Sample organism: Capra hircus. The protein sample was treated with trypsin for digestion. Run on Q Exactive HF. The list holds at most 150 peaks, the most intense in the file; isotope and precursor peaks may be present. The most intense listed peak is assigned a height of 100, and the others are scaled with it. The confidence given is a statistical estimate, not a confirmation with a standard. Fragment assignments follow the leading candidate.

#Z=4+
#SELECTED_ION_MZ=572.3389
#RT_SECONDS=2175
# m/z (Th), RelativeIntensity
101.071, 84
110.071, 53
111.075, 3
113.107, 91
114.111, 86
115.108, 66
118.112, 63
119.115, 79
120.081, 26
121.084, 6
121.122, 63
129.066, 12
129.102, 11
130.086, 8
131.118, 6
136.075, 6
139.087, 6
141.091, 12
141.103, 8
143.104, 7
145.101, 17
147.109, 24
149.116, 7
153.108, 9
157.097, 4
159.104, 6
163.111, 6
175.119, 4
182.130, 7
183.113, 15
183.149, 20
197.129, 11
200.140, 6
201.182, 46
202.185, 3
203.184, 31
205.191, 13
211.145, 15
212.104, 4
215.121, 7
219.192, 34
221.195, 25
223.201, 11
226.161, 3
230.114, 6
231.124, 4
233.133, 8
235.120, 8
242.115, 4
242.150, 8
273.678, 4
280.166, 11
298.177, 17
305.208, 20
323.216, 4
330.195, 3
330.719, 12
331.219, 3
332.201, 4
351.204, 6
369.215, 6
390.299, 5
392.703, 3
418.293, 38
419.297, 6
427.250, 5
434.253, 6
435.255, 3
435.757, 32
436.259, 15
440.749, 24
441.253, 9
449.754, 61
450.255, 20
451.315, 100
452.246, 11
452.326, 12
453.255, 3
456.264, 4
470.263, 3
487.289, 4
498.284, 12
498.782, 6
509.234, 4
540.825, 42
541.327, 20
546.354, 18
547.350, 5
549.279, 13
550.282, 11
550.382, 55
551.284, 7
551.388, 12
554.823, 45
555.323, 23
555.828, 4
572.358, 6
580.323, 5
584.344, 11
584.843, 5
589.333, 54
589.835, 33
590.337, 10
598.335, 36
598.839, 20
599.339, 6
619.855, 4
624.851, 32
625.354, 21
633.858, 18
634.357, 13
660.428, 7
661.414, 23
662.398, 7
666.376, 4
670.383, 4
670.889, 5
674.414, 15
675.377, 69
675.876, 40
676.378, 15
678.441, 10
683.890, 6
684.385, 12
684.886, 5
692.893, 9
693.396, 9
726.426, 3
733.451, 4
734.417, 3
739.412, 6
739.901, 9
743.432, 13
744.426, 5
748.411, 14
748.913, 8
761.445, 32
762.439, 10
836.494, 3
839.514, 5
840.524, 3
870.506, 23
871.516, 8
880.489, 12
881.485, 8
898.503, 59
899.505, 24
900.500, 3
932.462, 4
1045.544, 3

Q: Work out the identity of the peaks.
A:
451.315 → y1 +K(itraq8)
226.161 → y1++
550.382 → y2 +V
678.441 → y3 +Q
418.293 → b1 +(itraq8)-L
546.354 → b2 +Q
674.414 → b3 +Q
761.445 → b4 +S
898.503 → b5 +H
449.754 → b5++
498.284 → b6++ +P
554.823 → b7++ +L
598.335 → b8++ +S
633.858 → b9++ +A
684.385 → b10++ +T
748.411 → b11++ +Q
661.414 → y3-NH3
743.432 → b4-H2O
744.426 → b4-NH3
880.489 → b5-H2O
440.749 → b5-H2O++
589.333 → b8-H2O++
624.851 → b9-H2O++
675.377 → b10-H2O++
739.412 → b11-H2O++
739.901 → b11-NH3++
390.299 → a1
733.451 → a4
870.506 → a5
183.149 → internal-PL-CO
211.145 → internal-PL
212.104 → internal-TQ-H2O
230.114 → internal-TQ
235.120 → internal-HP
242.150 → internal-QI
280.166 → internal-PLS-H2O
298.177 → internal-PLS
369.215 → internal-PLSA
470.263 → internal-PLSAT
101.071 → immonium Q
110.071 → immonium H
113.107 → tag reporter
114.111 → tag reporter
115.108 → tag reporter
118.112 → tag reporter
119.115 → tag reporter
121.122 → tag reporter
111.075 → immonium H isotope
419.297 → b1 isotope
441.253 → b5-H2O++ isotope
450.255 → b5++ isotope
498.782 → b6++ isotope
551.388 → y2 isotope
555.323 → b7++ isotope
555.828 → b7++ 2nd isotope
589.835 → b8-H2O++ isotope
590.337 → b8-H2O++ 2nd isotope
598.839 → b8++ isotope
599.339 → b8++ 2nd isotope
625.354 → b9-H2O++ isotope
634.357 → b9++ isotope
675.876 → b10-H2O++ isotope
676.378 → b10-H2O++ 2nd isotope
684.886 → b10++ isotope
748.913 → b11++ isotope
871.516 → a5 isotope
881.485 → b5-H2O isotope
899.505 → b5 isotope

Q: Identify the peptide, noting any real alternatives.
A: (itraq8)-LQQSHPLSATQIQVK(itraq8) (near certain, 99%)

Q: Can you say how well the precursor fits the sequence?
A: Calculated m/z 572.3402 implies an error of -2.3 ppm.

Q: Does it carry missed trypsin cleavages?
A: Zero.

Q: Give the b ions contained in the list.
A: b1, b2, b3, b4, b5, b6, b7, b8, b9, b10 and b11.

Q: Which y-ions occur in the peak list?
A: y1, y2 and y3.